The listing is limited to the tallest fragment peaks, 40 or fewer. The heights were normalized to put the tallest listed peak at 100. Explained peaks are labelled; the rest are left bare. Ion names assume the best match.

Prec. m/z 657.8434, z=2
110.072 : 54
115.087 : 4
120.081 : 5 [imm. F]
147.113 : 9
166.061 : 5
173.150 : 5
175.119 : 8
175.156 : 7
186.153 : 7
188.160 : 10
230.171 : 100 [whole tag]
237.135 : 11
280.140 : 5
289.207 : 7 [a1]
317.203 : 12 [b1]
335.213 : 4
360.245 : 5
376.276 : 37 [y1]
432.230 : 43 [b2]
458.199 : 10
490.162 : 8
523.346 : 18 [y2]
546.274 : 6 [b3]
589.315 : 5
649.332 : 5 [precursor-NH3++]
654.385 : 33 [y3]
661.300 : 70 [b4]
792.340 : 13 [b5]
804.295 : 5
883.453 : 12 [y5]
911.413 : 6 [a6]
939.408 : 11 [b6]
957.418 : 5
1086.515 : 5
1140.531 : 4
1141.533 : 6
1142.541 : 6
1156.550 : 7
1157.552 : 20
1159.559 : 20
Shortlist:
* [+229.1629]-SDNDMFK[+229.1629] | 0.99
Elemental formula: C51[13C]8H93N11[15N]2O18S; Theoretical neutral mass: 1313.6691 Da; Explained intensity: 62%; Backbone bonds with an ion: 6 of 6; Species: Mus musculus; Order not fixed by the main ion series: none

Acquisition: The sample is from Mus musculus. The sample: strain: C57BL/6 background; material: tibialis anterior muscle; health: mixed: healthy and Duchenne muscular dystrophy models; multiplexed genotypes: wild type, mdx, mdx52 (3 mice each); fraction: IEF fraction 26. The peptides come from proteins digested with trypsin. The fragmentation method was HCD, and the measurements were made on Q Exactive.